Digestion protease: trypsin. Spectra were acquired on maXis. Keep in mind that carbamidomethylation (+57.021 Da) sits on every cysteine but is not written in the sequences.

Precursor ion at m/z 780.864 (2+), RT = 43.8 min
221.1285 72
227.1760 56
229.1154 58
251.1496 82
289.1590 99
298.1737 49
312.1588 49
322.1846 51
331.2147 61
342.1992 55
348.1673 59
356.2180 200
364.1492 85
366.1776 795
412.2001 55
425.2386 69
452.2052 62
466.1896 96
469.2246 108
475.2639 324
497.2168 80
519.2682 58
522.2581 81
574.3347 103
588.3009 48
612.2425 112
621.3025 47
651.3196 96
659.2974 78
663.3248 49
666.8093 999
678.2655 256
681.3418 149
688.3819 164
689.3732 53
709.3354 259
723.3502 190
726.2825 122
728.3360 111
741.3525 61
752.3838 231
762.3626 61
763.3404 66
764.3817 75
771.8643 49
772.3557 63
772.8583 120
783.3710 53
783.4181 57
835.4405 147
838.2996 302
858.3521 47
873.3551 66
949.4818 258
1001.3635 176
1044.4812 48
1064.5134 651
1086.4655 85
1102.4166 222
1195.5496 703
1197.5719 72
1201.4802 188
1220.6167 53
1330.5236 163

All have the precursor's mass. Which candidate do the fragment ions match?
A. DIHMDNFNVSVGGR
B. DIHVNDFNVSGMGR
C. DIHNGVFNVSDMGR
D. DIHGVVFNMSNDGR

The answer is A.

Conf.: almost certain, 99%
Peak labels: y3 (289.1590), y5 (475.2639), y6 (574.3347), y8 (835.4405), y9 (949.4818), y10 (1064.5134), y11 (1195.5496), y12++ (666.8093), y13++ (723.3502), b2 (229.1154), b3 (366.1776), b4 (497.2168), b5 (612.2425), b6 (726.2825), b7 (873.3551), b9 (1086.4655), b3-H2O (348.1673), a4 (469.2246), p-H2O++ (771.8643), p-NH3++ (772.3557), internal IH (251.1496)